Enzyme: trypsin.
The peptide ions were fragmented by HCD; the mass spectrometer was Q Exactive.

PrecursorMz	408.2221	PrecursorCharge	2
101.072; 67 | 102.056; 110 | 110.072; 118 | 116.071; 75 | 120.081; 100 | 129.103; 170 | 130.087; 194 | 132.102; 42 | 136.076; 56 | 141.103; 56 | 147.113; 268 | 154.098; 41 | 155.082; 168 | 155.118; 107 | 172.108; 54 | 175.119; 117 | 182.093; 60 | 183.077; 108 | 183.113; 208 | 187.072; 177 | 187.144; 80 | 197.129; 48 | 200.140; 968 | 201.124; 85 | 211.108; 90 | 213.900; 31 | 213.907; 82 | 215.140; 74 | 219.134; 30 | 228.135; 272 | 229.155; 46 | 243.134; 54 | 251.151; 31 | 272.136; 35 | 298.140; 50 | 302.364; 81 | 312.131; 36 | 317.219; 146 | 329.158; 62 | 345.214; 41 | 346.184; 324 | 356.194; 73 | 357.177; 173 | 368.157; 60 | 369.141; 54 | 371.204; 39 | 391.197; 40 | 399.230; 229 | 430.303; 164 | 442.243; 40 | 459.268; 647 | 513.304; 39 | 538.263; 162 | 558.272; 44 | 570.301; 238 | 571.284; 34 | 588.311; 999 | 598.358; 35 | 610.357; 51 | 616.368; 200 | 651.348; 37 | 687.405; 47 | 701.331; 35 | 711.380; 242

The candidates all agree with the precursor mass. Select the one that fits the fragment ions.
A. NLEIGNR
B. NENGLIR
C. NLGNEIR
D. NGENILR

Candidate A. b and y ions matched in the spectrum: 6 for A, 1 for B, 3 for C and 1 for D.

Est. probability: 95%
Annotated peaks: y5 = 588.311, a2 = 200.140, y4 = 459.268, y3 = 346.184, b2 = 228.135, y5-H2O = 570.301, b3 = 357.177, y1 = 175.119, E immonium = 102.056, b2-NH3 = 211.108, int. LE-CO = 215.140, y3-NH3 = 329.158, int. LE = 243.134, y4-NH3 = 442.243, y2-NH3 = 272.136, y5-NH3 = 571.284